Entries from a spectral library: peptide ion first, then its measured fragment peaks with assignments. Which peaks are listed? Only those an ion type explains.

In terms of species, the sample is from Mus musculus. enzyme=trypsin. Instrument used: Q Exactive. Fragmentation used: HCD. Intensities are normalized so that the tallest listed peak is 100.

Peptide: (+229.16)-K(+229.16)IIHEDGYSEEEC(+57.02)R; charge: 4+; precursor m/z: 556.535
102.056 33 "imm(E)"
110.072 100 "imm(H)"
136.076 88 "imm(Y)"
158.093 14 "y1-NH3"
175.119 49 "y1"
230.171 70 "cleaved tag"
294.218 23 "b1^2+"
335.150 30 "y2"
350.760 61 "b2^2+"
398.914 27 "b6^3+"
407.302 74 "b3^2+"
417.920 14 "b7^3+"
418.257 15 "b7^3+ isotope"
464.192 16 "y3"
475.832 40 "b4^2+"
587.429 15 "b1"
593.234 22 "y4"
597.868 33 "b6^2+"
626.378 22 "b7^2+"
722.278 14 "y5"
809.311 23 "y6"
Match confidence: almost certain, 99%

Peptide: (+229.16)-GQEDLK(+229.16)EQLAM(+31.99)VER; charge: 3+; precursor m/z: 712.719
112.087 9 "imm(R-NH3)"
158.093 12 "y1-NH3"
175.119 89 "y1"
229.119 6 "int DL"
230.171 83 "cleaved tag"
235.075 10 "int AM(+31.99)"
287.135 8 "y2-NH3"
287.192 16 "b1"
304.161 7 "y2"
348.159 7 "int LAM(+31.99)"
386.204 6 "y3-NH3"
387.256 9 "a2"
403.231 6 "y3"
415.251 19 "b2"
516.298 11 "a3"
544.294 22 "b3"
565.335 22 "b6^2+"
566.262 7 "y4"
629.857 20 "b7^2+"
637.299 14 "y5"
659.321 100 "b4"
693.886 31 "b8^2+"
739.417 45 "y10^2+"
739.918 49 "y10^2+ isotope"
750.378 6 "y6"
772.402 7 "b5"
785.947 18 "b10^2+"
786.448 19 "b10^2+ isotope"
867.463 20 "b11^2+"
878.442 15 "y7"
1007.484 13 "y8"
Match confidence: highly likely, 90%